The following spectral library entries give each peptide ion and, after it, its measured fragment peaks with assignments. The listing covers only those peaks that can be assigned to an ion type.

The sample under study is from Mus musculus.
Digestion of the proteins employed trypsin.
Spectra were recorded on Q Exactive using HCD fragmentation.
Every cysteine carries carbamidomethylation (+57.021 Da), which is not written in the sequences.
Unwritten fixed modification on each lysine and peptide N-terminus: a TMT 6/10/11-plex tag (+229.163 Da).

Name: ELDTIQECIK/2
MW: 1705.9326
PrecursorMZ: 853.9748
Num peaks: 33
101.071 3 imm Q
230.170 100 tag ion
258.109 3 internal-QE
331.218 28 a1
359.213 55 b1
376.276 71 y1
444.302 8 a2
472.297 17 b2
489.361 16 y2
587.324 78 b3
649.391 24 y3
660.377 4 a4
670.361 8 b4-H2O
688.371 29 b4
760.424 3 y4-H2O
773.462 6 a5
778.432 12 y4
783.447 4 b5-H2O
801.456 13 b5
844.968 3 precursor-H2O++
845.467 7 precursor-NH3++
888.481 3 y5-H2O
889.467 8 y5-NH3
906.492 15 y5
929.515 15 b6
1019.576 7 y6
1058.556 9 b7
1120.624 15 y7
1218.586 5 b8
1235.650 3 y8
1236.654 4 y8 isotope
1331.674 3 b9
1348.733 4 y9
Assignment confidence: very high, 99%

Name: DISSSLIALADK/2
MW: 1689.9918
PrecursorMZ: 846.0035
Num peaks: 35
230.170 79 tag ion
345.197 73 b1
359.249 3 y1-NH3
376.276 100 y1
430.287 17 a2
458.281 23 b2
491.303 18 y2
517.320 4 a3
527.303 2 b3-H2O
545.313 17 b3
562.340 22 y3
604.350 6 a4
614.335 5 b4-H2O
632.345 12 b4
675.424 16 y4
691.382 7 a5
701.367 15 b5-H2O
719.377 25 b5
746.461 22 y5
804.466 11 a6
814.451 15 b6-H2O
832.461 32 b6
836.994 3 precursor-H2O++
859.544 12 y6
917.547 2 a7
945.546 25 b7
972.631 4 y7
1016.582 21 b8
1059.660 3 y8
1129.670 7 b9
1146.695 3 y9
1200.702 2 b10
1233.722 5 y10
1315.736 5 b11
1346.807 3 y11
Assignment confidence: very high, 99%

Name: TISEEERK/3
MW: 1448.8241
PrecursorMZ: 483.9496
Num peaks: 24
102.056 19 imm E
230.171 100 tag ion
258.180 7 y2-NH3++
266.692 28 y2++
303.224 5 a1
322.209 6 y3-H2O++
322.701 4 y3-NH3++
331.215 59 b1
376.276 43 y1
395.735 10 y4++
416.308 6 a2
444.302 20 b2
513.325 8 b3-H2O
515.351 8 y2-NH3
531.334 16 b3
537.785 4 b7++
560.314 4 y7++
632.382 10 a4
642.366 4 b4-H2O
644.393 6 y3-NH3
660.377 27 b4
761.425 5 a5
789.420 18 b5
918.465 5 b6
Assignment confidence: high, 85%
Could also be: TLSEEERK (very low, 15%)

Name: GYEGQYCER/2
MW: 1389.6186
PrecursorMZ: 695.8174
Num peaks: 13
102.056 14 imm E
136.076 49 imm Y
158.093 10 y1-NH3
175.119 76 y1
230.170 100 tag ion
259.197 11 a1
287.191 36 b1
422.260 35 a2
447.167 13 y3-NH3
450.255 40 b2
636.318 15 b4
764.376 58 b5
812.333 46 y6
Assignment confidence: very high, 99%